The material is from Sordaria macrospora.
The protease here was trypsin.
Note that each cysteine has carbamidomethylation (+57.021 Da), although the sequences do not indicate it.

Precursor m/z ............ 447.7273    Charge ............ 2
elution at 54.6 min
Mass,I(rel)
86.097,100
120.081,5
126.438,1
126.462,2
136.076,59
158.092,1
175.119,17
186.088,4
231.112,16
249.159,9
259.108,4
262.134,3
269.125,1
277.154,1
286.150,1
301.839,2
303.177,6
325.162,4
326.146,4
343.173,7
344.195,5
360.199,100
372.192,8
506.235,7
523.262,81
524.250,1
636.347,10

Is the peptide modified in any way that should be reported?
Yes, namely cyclisation to pyroglutamate on the N-terminus.

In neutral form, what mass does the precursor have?
893.440 Da, calculated as (m/z − 1.00728) × 2.

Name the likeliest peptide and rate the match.
[-17.0265]-QFLYGQR
Confidence in the match: confident

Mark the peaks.
mz,ion
86.10,imm L/I
120.08,imm F
136.08,imm Y
158.09,y1-NH3
175.12,y1
186.09,GQ internal
231.11,a2
249.16,LY-CO internal
259.11,b2
262.13,y4^2
277.15,LY internal
286.15,y2-NH3
303.18,y2
343.17,y3-NH3
344.20,a3
360.20,y3
372.19,b3
506.24,y4-NH3
523.26,y4
636.35,y5

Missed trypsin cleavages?
Count: 0.

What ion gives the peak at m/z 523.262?
Peak at m/z 523.262, assigned y4: the last 4 residues (YGQR), charge 1+.